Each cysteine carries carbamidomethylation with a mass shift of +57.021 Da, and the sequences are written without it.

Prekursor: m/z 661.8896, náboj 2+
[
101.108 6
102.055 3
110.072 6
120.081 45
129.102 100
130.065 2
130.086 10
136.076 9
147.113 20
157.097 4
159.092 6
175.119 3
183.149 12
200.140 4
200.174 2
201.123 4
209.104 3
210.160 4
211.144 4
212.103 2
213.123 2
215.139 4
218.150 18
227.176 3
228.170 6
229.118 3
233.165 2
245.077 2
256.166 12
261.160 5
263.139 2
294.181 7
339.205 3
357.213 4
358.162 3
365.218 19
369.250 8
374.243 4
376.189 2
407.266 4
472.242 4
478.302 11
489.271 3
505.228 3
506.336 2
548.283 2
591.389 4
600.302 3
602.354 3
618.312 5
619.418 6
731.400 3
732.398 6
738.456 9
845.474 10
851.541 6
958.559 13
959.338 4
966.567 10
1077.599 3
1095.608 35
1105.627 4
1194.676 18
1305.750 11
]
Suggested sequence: KVEDLFLLFAK
Conf.: confident, 99%
Other possibilities: none
Mods: none | Calculated monoisotopic mass: 1321.7646 Da | Bonds covered: 10 of 10 | Protein: EF-hand domain-containing protein (NEMVEDRAFT_v1g153193, A8DV03) | Residues: 15-25 | Species: Nematostella vectensis | Precursor neutral mass: 1321.765 Da | Order not fixed by the main ion series: none
Fragment ions: 147.113 = y1 +K, 218.150 = y2 +A, 365.218 = y3 +F, 478.302 = y4 +L, 591.389 = y5 +L, 738.456 = y6 +F, 851.541 = y7 +L, 966.567 = y8 +D, 1095.608 = y9 +E, 1194.676 = y10 +V, 228.170 = b2 +KV, 357.213 = b3 +E, 472.242 = b4 +D, 732.398 = b6 +LF, 845.474 = b7 +L, 958.559 = b8 +L, 1105.627 = b9 +F, 129.102 = y1-H2O, 130.086 = y1-NH3, 200.140 = y2-H2O, 201.123 = y2-NH3, 1077.599 = y9-H2O, 210.160 = b2-H2O, 211.144 = b2-NH3, 339.205 = b3-H2O, 101.108 = a1, 200.174 = a2, 227.176 = LL internal, 229.118 = VE internal, 233.165 = LF-CO internal, 245.077 = ED internal, 261.160 = LF internal, 358.162 = EDL internal, 374.243 = LFL internal, 376.189 = DLF internal, 489.271 = DLFL internal, 505.228 = EDLF internal, 102.055 = imm. E, 120.081 = imm. F

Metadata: The analysed material came from Nematostella vectensis. Proteolytic enzyme: trypsin. For these measurements the instrument was Q Exactive. Note that fragments of known charge are reported as if singly charged.